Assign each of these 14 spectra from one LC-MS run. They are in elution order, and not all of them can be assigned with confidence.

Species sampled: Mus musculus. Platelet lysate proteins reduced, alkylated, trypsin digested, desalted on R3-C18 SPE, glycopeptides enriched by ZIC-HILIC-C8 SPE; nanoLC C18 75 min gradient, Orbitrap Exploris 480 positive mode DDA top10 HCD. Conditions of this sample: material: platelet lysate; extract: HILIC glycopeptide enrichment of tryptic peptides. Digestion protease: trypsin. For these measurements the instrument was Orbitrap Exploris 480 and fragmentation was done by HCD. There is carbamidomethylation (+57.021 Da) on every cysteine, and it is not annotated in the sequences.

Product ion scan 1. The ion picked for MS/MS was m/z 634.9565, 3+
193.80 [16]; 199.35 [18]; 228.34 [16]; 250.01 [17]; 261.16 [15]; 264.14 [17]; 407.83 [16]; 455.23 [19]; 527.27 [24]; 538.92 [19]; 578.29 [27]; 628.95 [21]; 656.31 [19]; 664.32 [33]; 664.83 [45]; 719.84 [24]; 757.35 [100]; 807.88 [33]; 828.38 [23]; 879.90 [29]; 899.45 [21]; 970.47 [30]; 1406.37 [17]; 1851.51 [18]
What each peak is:
m/z 527.27: y4
m/z 656.31: y5 +E
m/z 757.35: y6 +T
m/z 828.38: y7 +A
m/z 970.47: y9 +AA
m/z 578.29: y11^2+ +GK
m/z 664.32: y13^2+ +GD
m/z 807.88: y16^2+ +TGE
m/z 879.90: y18^2+ +GS
m/z 719.84: y14-H2O^2+
m/z 628.95: precursor-H2O^3+
m/z 664.83: y13^2+ iso1
Putative IDs:
  GSGSTGEGDGKAAATEHSQR - 99%
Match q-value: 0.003; Taxon: Mus musculus; Termini: one end was not made by the enzyme

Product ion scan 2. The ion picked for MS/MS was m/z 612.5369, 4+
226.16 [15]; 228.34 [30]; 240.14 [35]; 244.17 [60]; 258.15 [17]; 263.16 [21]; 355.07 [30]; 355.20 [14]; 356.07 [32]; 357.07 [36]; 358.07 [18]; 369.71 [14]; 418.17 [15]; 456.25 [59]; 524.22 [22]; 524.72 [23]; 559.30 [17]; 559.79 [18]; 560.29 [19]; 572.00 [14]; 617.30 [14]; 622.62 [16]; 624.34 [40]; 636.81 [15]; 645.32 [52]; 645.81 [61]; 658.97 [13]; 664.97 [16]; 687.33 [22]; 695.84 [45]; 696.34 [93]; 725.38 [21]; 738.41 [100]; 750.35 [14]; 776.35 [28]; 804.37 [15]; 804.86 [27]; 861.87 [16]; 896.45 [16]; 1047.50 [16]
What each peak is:
m/z 244.17: y2 +PK
m/z 738.41: y7
m/z 369.71: y7^2+
m/z 559.79: y11^2+
m/z 617.30: y12^2+ +D
m/z 645.81: y13^2+ +G
m/z 696.34: y14^2+ +T
m/z 776.35: y15^2+ +C
m/z 804.86: y16^2+ +G
m/z 861.87: y17^2+ +N
m/z 258.15: b2 +KE
m/z 355.20: b3 +P
m/z 456.25: b4 +T
m/z 624.34: b6 +PA
m/z 725.38: b7 +T
m/z 896.45: b9 +NG
m/z 226.16: y2-H2O
m/z 636.81: y13-H2O^2+
m/z 687.33: y14-H2O^2+
m/z 240.14: b2-H2O
m/z 560.29: y11^2+ iso1
Putative IDs:
  KEPTPATNGCTGDAN(+0.98)GHPQAPTPK - 90%
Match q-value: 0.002; Taxon: Mus musculus

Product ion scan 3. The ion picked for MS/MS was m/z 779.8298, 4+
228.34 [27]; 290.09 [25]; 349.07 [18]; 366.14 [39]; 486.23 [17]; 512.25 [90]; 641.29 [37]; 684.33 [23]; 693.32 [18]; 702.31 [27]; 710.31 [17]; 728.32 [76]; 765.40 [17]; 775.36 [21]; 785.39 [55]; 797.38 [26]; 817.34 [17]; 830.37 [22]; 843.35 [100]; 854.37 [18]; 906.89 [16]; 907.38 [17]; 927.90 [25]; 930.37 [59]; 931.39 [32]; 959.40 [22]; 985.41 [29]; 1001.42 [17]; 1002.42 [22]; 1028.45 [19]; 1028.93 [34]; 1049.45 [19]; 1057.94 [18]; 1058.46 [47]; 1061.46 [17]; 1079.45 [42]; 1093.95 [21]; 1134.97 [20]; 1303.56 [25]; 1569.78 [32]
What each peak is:
m/z 512.25: y4
m/z 641.29: y5 +E
m/z 728.32: y6 +S
m/z 843.35: y7 +D
m/z 930.37: y8 +S
m/z 1001.42: y9 +A
m/z 1303.56: y12 +TSN
m/z 927.90: y17^2+
m/z 985.41: y18^2+ +D
m/z 1028.93: y19^2+ +S
m/z 1079.45: y20^2+ +T
m/z 486.23: b4
m/z 702.31: b6 +SE
m/z 830.37: b7 +Q
m/z 959.40: b8 +E
m/z 907.38: b16^2+
m/z 1058.46: b19^2+ +TSN
m/z 1093.95: b20^2+ +A
m/z 710.31: y6-H2O
m/z 1134.97: y21-H2O^2+
m/z 1049.45: b19-H2O^2+
Putative IDs:
  NKDQSEQETSDADQ(+0.98)HVTSNASDSESSYR - 65%
  NKDQSEQETSDADQHVTSNASDSESSYR as its M+1 isotope - 15%
The 1 Da shift has two readings: isotope or deamidation.

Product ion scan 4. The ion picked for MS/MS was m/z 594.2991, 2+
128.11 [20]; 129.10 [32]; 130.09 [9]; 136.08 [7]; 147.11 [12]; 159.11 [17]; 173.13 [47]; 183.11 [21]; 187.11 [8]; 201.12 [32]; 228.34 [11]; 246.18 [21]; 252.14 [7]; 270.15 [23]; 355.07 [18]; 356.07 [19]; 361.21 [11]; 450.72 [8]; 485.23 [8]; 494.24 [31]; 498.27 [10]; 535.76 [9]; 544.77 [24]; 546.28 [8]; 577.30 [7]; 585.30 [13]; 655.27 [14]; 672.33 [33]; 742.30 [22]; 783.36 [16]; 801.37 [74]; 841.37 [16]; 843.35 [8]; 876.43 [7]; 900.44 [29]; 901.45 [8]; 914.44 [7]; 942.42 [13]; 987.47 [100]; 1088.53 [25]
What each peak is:
m/z 147.11: y1 +K
m/z 246.18: y2 +V
m/z 361.21: y3 +D
m/z 498.27: y4 +H
m/z 585.30: y5 +S
m/z 672.33: y6 +S
m/z 801.37: y7 +E
m/z 900.44: y8 +V
m/z 450.72: y8^2+
m/z 987.47: y9 +S
m/z 494.24: y9^2+
m/z 1088.53: y10 +T
m/z 544.77: y10^2+
m/z 201.12: b2 +VT
m/z 942.42: b9
m/z 129.10: y1-H2O
m/z 130.09: y1-NH3
m/z 783.36: y7-H2O
m/z 485.23: y9-H2O^2+
m/z 535.76: y10-H2O^2+
m/z 183.11: b2-H2O
m/z 270.15: b3-H2O
m/z 173.13: a2
m/z 159.11: internal SV-CO
m/z 187.11: internal SV
Putative IDs:
  VTSVESSHDVK - 99%
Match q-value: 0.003; Taxon: Mus musculus; Termini: one end was not made by the enzyme

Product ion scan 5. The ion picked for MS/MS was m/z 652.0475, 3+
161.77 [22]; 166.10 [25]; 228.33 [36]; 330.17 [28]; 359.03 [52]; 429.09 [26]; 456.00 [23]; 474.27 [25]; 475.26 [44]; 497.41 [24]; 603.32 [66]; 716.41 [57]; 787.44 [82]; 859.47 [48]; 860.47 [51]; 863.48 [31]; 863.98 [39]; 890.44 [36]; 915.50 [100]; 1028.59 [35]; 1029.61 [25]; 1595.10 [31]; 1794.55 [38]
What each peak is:
m/z 475.26: y4
m/z 603.32: y5 +Q
m/z 716.41: y6 +L
m/z 787.44: y7 +A
m/z 915.50: y8 +Q
m/z 1028.59: y9 +I
m/z 863.48: y15^2+
m/z 863.98: y15^2+ iso1
Putative IDs:
  KVIEKAQQIQALQSNVR as its M+1 isotope - 90%
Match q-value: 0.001; Taxon: Mus musculus

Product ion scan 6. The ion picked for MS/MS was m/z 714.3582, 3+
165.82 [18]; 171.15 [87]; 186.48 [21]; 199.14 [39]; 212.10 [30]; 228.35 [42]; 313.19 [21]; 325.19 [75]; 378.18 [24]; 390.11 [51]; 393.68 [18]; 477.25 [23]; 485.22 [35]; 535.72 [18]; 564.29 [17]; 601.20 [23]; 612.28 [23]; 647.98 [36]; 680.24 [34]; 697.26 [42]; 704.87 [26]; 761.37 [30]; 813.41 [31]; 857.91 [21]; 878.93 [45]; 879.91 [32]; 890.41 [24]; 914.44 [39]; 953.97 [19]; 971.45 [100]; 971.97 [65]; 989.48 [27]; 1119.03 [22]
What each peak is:
m/z 378.18: y3 +CAK
m/z 477.25: y4 +V
m/z 761.37: y6 +HF
m/z 890.41: y7 +E
m/z 989.48: y8 +V
m/z 813.41: y13^2+
m/z 878.93: y14^2+ +M
m/z 914.44: y15^2+ +A
m/z 971.45: y16^2+ +N
m/z 199.14: b2 +VV
m/z 313.19: b3 +N
m/z 171.15: a2
Putative IDs:
  VVNAMGKQWHVEHFVCAK as its M+1 isotope - 99%
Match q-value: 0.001; Taxon: Mus musculus

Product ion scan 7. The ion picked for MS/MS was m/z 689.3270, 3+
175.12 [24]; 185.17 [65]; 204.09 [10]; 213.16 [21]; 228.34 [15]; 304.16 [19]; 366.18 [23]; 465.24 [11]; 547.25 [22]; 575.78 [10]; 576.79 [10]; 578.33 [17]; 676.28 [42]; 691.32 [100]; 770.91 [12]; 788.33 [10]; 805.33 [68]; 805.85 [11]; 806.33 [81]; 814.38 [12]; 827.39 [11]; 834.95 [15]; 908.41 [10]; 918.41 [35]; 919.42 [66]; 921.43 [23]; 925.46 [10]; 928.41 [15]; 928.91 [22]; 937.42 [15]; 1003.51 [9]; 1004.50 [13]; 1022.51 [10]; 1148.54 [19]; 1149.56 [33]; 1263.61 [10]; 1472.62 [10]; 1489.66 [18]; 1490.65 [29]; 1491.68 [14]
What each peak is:
m/z 175.12: y1 +R
m/z 304.16: y2 +E
m/z 547.25: y4 +NE
m/z 805.33: y6 +EE
m/z 918.41: y7 +L
m/z 213.16: b2 +LV
m/z 578.33: b5 +DIH
m/z 937.42: b16-H2O^2+
m/z 185.17: a2
m/z 366.18: internal DIH
m/z 465.24: internal VDIH
Putative IDs:
  LVDIHPEDTQLEENEER - 99%
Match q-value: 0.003; Taxon: Mus musculus; Termini: one end was not made by the enzyme

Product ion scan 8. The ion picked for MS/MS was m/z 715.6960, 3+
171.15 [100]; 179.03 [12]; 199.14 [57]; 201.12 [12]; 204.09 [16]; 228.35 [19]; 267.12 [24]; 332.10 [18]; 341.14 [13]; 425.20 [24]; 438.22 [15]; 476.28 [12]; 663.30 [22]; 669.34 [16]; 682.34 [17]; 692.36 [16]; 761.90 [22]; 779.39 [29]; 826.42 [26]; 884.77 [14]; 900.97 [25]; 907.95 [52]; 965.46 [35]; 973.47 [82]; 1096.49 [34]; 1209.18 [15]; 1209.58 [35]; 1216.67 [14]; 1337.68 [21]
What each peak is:
m/z 425.20: y3 +YDK
m/z 692.36: y6 +GPI
m/z 779.39: y7 +S
m/z 965.46: y9 +AD
m/z 1096.49: y10 +M
m/z 1209.58: y11 +I
m/z 1337.68: y12 +K
m/z 669.34: y12^2+
m/z 761.90: y14^2+ +GK
m/z 826.42: y15^2+ +E
m/z 907.95: y16^2+ +Y
m/z 973.47: y17^2+ +M
m/z 682.34: y18^3+ +V
m/z 199.14: b2 +VV
m/z 171.15: a2
Putative IDs:
  VVMYEGKKIMADSGPIYDK as its M+1 isotope - 99%
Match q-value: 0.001; Taxon: Mus musculus

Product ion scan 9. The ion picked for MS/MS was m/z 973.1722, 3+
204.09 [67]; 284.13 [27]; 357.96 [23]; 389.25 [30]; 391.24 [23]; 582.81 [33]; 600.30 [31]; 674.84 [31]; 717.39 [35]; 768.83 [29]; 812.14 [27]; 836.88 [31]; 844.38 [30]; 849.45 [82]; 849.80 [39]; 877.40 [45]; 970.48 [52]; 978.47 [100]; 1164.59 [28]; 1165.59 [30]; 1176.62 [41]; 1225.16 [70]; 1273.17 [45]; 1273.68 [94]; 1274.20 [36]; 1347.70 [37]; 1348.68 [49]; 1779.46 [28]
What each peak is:
m/z 600.30: y5
m/z 1164.59: y10
m/z 582.81: y10^2+
m/z 1348.68: y12 +PS
m/z 674.84: y12^2+
m/z 970.48: y18^2+
m/z 1273.17: y24^2+
m/z 284.13: b3-H2O
m/z 391.24: internal PPPV
m/z 1165.59: y10 iso1
m/z 1273.68: y24^2+ iso1
Putative IDs:
  DVSAPPPVSKPPAPTQPSPQPQ(+0.98)IPCPAR - 35%
  DVSAPPPVSKPPAPTQPSPQ(+0.98)PQIPCPAR - 25%
The doubt is over which residue is modified.

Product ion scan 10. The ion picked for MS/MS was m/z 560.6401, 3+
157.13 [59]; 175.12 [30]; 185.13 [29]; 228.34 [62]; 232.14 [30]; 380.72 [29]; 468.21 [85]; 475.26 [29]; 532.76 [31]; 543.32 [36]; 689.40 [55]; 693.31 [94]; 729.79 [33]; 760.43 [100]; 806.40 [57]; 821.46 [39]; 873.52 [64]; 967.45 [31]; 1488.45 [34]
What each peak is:
m/z 760.43: y6
m/z 380.72: y6^2+
m/z 873.52: y7 +I
m/z 693.31: b5
m/z 806.40: b6 +L
Putative IDs:
  KFCQELIRQSEIK as its M+1 isotope - 70%

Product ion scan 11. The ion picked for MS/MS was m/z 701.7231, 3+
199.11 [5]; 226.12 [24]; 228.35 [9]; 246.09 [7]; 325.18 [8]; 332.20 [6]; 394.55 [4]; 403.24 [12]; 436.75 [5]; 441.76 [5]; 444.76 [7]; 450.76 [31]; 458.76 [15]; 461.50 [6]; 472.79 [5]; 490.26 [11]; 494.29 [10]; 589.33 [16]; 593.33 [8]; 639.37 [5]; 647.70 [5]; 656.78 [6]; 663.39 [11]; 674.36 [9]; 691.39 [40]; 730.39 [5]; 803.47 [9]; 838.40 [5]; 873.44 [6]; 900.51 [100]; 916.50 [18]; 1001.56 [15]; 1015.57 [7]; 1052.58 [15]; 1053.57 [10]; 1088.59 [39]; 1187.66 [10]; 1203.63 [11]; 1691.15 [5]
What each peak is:
m/z 490.26: y4
m/z 589.33: y5 +V
m/z 803.47: y7 +TL
m/z 900.51: y8 +P
m/z 450.76: y8^2+
m/z 1001.56: y9 +T
m/z 1088.59: y10 +S
m/z 1187.66: y11 +V
m/z 691.39: b5
m/z 916.50: b7 +PQ
m/z 458.76: b7^2+
m/z 1015.57: b8 +V
m/z 1203.63: b10 +ST
m/z 441.76: y8-H2O^2+
m/z 674.36: b5-NH3
m/z 663.39: a5
m/z 199.11: internal TP
m/z 226.12: internal PQ
m/z 325.18: internal VPQ
m/z 639.37: internal PTLVEV
Putative IDs:
  YTRK(+43.01)VPQVSTPTLVEVSR - 35%
  (+43.01)-YTRKVPQVSTPTLVEVSR - 5%
The doubt is over which residue is modified.

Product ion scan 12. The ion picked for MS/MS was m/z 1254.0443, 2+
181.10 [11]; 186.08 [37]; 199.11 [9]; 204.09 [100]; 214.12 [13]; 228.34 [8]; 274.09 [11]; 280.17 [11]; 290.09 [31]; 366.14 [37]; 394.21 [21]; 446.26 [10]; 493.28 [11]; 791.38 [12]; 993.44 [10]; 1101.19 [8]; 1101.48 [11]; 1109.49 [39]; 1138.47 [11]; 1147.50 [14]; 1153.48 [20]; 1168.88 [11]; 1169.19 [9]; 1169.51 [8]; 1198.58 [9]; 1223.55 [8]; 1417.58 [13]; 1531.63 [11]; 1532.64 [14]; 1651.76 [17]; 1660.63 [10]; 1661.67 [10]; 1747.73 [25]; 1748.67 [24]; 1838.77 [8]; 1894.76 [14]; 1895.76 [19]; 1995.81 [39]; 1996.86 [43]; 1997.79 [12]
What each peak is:
m/z 446.26: y4
m/z 791.38: y7 +SEE
m/z 993.44: y9 +SD
m/z 1153.48: y10 +C
m/z 1417.58: y12 +YT
m/z 1531.63: y13 +N
m/z 1894.76: y16 +FSE
m/z 1995.81: y17 +T
m/z 214.12: b2 +VN
m/z 1138.47: y20-NH3^2+
m/z 394.21: b4-H2O
m/z 493.28: b5-H2O
m/z 1532.64: y13 iso1
m/z 1895.76: y16 iso1
Putative IDs:
  VNPTVTFSENYTCSDSEEGLEK as its M+1 isotope - 45%
  VNPTVTFSEN(+0.98)YTCSDSEEGLEK - 30%
The 1 Da shift has two readings: isotope or deamidation.

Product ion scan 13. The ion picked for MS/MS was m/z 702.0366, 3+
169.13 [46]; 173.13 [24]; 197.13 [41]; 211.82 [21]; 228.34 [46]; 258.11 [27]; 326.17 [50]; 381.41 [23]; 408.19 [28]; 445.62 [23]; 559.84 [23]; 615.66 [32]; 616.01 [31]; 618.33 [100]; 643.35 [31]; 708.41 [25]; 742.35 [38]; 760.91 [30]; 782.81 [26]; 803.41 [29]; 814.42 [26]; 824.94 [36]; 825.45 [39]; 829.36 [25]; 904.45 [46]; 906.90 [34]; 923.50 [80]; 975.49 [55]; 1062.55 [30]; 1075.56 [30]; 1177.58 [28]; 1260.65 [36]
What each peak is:
m/z 408.19: y3 +TCK
m/z 618.33: y5 +PI
m/z 904.45: y8 +GTQ
m/z 975.49: y9 +A
m/z 824.94: y15^2+
m/z 615.66: y17^3+ +PV
m/z 258.11: b3 +AGE
m/z 326.17: internal EPV
m/z 643.35: internal PVELFG
Putative IDs:
  AGEPVELFGKVAGTQPITCK as its M+2 isotope - 90%
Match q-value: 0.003; Taxon: Mus musculus

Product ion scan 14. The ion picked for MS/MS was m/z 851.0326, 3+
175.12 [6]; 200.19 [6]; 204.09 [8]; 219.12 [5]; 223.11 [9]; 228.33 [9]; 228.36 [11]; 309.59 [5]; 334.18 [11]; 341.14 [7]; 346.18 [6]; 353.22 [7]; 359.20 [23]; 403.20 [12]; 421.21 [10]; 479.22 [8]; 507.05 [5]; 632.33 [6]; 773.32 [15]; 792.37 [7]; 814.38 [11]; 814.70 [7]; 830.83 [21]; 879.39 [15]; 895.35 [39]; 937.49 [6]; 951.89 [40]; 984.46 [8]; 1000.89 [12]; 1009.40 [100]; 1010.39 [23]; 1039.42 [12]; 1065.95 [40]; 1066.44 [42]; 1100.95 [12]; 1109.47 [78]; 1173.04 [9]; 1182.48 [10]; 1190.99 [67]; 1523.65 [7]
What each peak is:
m/z 175.12: y1 +R
m/z 359.20: y3 +PS
m/z 632.33: y5 +CL
m/z 879.39: y7 +SC
m/z 1039.42: y8 +C
m/z 773.32: y12^2+
m/z 830.83: y13^2+ +D
m/z 895.35: y14^2+ +E
m/z 951.89: y15^2+ +I
m/z 1009.40: y16^2+ +D
m/z 1065.95: y17^2+ +I
m/z 1109.47: y18^2+ +S
m/z 1190.99: y19^2+ +Y
m/z 334.18: b3 +AVY
m/z 421.21: b4 +S
m/z 1000.89: y16-NH3^2+
m/z 1100.95: y18-NH3^2+
m/z 1182.48: y19-NH3^2+
m/z 403.20: b4-H2O
m/z 479.22: internal YSID
Putative IDs:
  AVYSIDIEDVQEQCSCCLPSR, carrying a sodium ion in place of a proton (+21.982 Da) at an undetermined site - 90%
Taxon: Mus musculus